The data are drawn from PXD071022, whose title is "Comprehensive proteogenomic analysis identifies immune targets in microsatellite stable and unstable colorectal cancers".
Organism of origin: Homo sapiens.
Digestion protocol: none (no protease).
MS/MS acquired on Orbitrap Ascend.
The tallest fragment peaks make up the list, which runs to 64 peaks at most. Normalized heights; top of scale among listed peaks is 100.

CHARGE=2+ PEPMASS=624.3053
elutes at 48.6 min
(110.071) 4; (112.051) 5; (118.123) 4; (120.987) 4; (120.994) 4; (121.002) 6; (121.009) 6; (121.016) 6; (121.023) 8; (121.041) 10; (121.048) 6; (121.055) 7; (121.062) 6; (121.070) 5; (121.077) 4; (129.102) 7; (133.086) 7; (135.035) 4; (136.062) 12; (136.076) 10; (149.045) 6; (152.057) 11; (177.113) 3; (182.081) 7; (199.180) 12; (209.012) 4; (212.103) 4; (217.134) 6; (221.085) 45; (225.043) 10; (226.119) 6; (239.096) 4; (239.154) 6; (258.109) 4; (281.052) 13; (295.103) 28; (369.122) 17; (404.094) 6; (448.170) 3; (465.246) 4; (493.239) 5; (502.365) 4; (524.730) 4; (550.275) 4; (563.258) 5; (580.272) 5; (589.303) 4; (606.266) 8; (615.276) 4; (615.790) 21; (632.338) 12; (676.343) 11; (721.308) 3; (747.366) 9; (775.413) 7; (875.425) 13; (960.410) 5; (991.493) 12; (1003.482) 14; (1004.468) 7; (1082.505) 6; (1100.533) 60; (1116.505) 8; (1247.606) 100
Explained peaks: y(5) = 632.34, y(6) +D = 747.37, y(7) +Q = 875.43, y(8) +Q = 1003.48, y(9) +P = 1100.53, b(9) = 1116.51, y(8)-H2O++ = 493.24, a(2) = 217.13, precursor-NH3++ = 615.79, precursor = 1247.61
Peptide call: FPQQDQRDTL, secure, 99%
Modified residues: none | Precursor error: +1.5 ppm | Share of listed intensity explained: 38% | Bond coverage: 6 of 9 | From protein: Folliculin-interacting protein 1 (FNIP1, Q8TF40) | Taxon: Homo sapiens | Measured neutral mass: 1246.596 Da | Order not fixed by the main ion series: Q6-T9